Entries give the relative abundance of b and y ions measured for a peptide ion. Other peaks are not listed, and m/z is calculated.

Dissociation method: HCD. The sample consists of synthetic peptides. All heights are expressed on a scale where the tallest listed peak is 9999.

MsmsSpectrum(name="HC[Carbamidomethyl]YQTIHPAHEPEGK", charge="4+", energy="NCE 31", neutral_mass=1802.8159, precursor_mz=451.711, masses=[147.113, 204.134, 215.618, 295.113, 298.097, 333.177, 348.669, 384.188, 415.858, 430.230, 432.714, 458.872, 461.160, 470.708, 501.244, 519.235, 554.753, 559.272, 589.219, 608.309, 623.283, 690.266, 696.331, 767.368, 803.350, 864.421, 940.409], heights=[2737, 7280, 3405, 1327, 2517, 831, 1234, 1217, 2350, 9999, 4724, 1376, 1051, 2986, 2541, 1208, 3808, 947, 1302, 1704, 3808, 1754, 1072, 1210, 1667, 2778, 1051], label=["y1", "y2", "y4++", "b4++", "b2", "y3", "y6++", "y7++", "b10+++", "y4", "y8++", "b11+++", "b3", "b7++", "y9++", "b8++", "b9++", "y5", "b4", "y11++", "b10++", "b5", "y6", "y7", "b6", "y8", "b7"])

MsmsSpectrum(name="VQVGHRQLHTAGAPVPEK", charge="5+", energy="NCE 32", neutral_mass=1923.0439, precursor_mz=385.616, masses=[147.113, 187.108, 228.134, 276.155, 285.168, 327.203, 352.533, 373.208, 386.216, 409.895, 428.902, 452.581, 459.767, 472.277, 521.283, 528.297, 578.820, 593.320, 614.339, 642.850, 678.368, 776.429, 805.443, 918.527], heights=[3569, 2190, 3530, 2178, 134, 197, 791, 9774, 8754, 731, 5175, 140, 184, 129, 539, 2981, 1135, 2219, 960, 9999, 1313, 181, 149, 463], label=["y1", "y3++", "b2", "y2", "y5++", "b3", "b9+++", "y3", "b10+++", "b11+++", "b12+++", "b13+++", "b8++", "y4", "b5", "b9++", "b10++", "b17+++", "b11++", "b12++", "b13++", "b15++", "b7", "b8"])

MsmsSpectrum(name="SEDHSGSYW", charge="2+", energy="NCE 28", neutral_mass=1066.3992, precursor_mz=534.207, masses=[205.097, 217.082, 332.109, 350.630, 368.160, 432.162, 455.193, 469.168, 556.200, 599.246, 613.221, 700.253, 736.305, 851.332, 863.317, 980.374], heights=[9999, 369, 78, 65, 1579, 81, 35, 751, 852, 44, 888, 4040, 96, 716, 7319, 68], label=["y1", "b2", "b3", "b7++", "y2", "b8++", "y3", "b4", "b5", "y5", "b6", "b7", "y6", "y7", "b8", "y8"])

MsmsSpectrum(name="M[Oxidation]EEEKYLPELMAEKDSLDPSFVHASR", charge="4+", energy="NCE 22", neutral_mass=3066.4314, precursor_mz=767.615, masses=[175.119, 235.627, 262.151, 277.085, 285.161, 333.188, 358.696, 406.128, 444.218, 450.738, 470.247, 508.251, 535.170, 553.609, 569.315, 583.258, 597.289, 608.309, 634.984, 639.800, 665.823, 705.320, 710.349, 716.384, 723.331, 729.870, 740.839, 748.044, 794.392, 802.398, 803.416, 805.360, 829.910, 845.097, 888.111, 895.431, 900.469, 912.424, 926.921, 936.103, 939.413, 970.437, 1016.494, 1026.979, 1084.492, 1165.508, 1176.535, 1250.069], heights=[134, 419, 162, 164, 283, 357, 325, 110, 72, 9999, 1125, 347, 155, 167, 521, 243, 158, 208, 228, 652, 442, 294, 879, 284, 266, 281, 292, 104, 198, 188, 212, 159, 384, 151, 187, 206, 383, 276, 224, 228, 507, 198, 94, 277, 3957, 124, 238, 228], label=["y1", "y4++", "y2", "b2", "y5++", "y3", "y6++", "b3", "y12+++", "y8++", "y4", "y9++", "b4", "y15+++", "y5", "b9++", "y16+++", "y11++", "y17+++", "b10++", "y12++", "b11++", "y19+++", "y6", "b18+++", "y13++", "b12++", "y20+++", "y14++", "y21+++", "y7", "b13++", "y15++", "y22+++", "y23+++", "y16++", "y8", "b23+++", "b15++", "b24+++", "b7", "b16++", "y18++", "b17++", "b18++", "b9", "b20++", "b21++"])

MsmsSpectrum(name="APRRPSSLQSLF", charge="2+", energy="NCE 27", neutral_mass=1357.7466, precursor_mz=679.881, masses=[166.086, 279.170, 433.254, 481.299, 497.283, 540.799, 595.836, 597.341, 644.362, 665.384, 878.462, 1034.563], heights=[4189, 1304, 1005, 3432, 2597, 3486, 3691, 9999, 1178, 1462, 1988, 1722], label=["y1", "y2", "b8++", "b4", "b9++", "b10++", "y10++", "b11++", "y11++", "b6", "y8", "y9"])

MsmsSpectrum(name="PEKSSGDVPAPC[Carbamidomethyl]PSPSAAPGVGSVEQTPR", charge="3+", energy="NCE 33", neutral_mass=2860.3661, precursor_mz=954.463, masses=[175.119, 227.103, 272.172, 351.159, 355.198, 373.219, 501.278, 563.796, 613.280, 630.321, 701.310, 726.876, 729.389, 797.364, 800.378, 816.421, 818.918, 873.442, 897.431, 898.933, 945.439, 947.460, 968.468, 1029.532, 1031.505, 1126.585, 1197.622, 1225.552, 1268.659, 1355.691, 1409.637, 1452.744, 1539.776, 1636.829, 1735.796], heights=[565, 762, 619, 274, 533, 307, 476, 2258, 345, 767, 962, 677, 343, 213, 2993, 507, 969, 3056, 336, 290, 214, 720, 1832, 1398, 391, 9999, 1432, 1051, 570, 578, 601, 2020, 258, 1311, 321], label=["y1", "b2", "y2", "b7++", "b3", "y3", "y4", "y11++", "b12++", "y5", "b7", "y15++", "y6", "b16++", "b8", "y7", "y17++", "y8", "b9", "y18++", "b20++", "y19++", "b10", "y10", "y21++", "y11", "y12", "b12", "y13", "y14", "b14", "y15", "y16", "y17", "b18"])

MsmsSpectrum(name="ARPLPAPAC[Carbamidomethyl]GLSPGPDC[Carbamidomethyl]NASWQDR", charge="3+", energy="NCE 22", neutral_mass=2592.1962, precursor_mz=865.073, masses=[175.119, 228.146, 290.146, 418.204, 438.282, 467.750, 496.261, 552.803, 596.319, 604.284, 606.372, 624.757, 644.845, 653.267, 673.356, 691.316, 701.794, 745.310, 762.353, 774.462, 830.363, 859.411, 876.396, 916.433, 934.493, 951.951, 991.514, 994.423, 1036.427, 1104.598, 1191.630, 1248.506, 1305.528, 1345.704, 1402.580, 1489.612], heights=[232, 253, 260, 373, 349, 171, 817, 1388, 3000, 298, 852, 959, 256, 160, 548, 720, 9999, 2300, 237, 358, 160, 2356, 233, 122, 210, 261, 620, 260, 313, 1089, 3523, 406, 503, 237, 2230, 507], label=["y1", "b2", "y2", "y3", "b4", "b9++", "b10++", "b11++", "b12++", "y4", "b6", "y10++", "b13++", "y11++", "b14++", "y5", "y12++", "y13++", "y6", "b8", "y15++", "b17++", "y7", "b18++", "b9", "b19++", "b10", "y18++", "y8", "b11", "b12", "y10", "y11", "b14", "y12", "y13"])

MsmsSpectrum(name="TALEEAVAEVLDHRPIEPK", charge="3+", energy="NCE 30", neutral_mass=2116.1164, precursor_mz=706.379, masses=[147.113, 173.092, 244.166, 286.176, 415.219, 438.756, 496.270, 544.261, 583.345, 602.346, 615.298, 666.867, 702.386, 739.446, 751.920, 787.438, 851.960, 876.505, 916.481, 937.486, 973.023, 1008.542, 1104.616, 1403.764], heights=[1058, 7016, 2873, 2646, 1278, 1355, 493, 646, 510, 793, 820, 1211, 4641, 437, 4257, 6415, 9945, 2822, 9999, 857, 8188, 897, 557, 407], label=["y1", "b2", "y2", "b3", "b4", "y7++", "y8++", "b5", "y5", "y10++", "b6", "y11++", "y12++", "y6", "y13++", "y14++", "y15++", "y7", "y16++", "b17++", "y17++", "y18++", "y9", "y12"])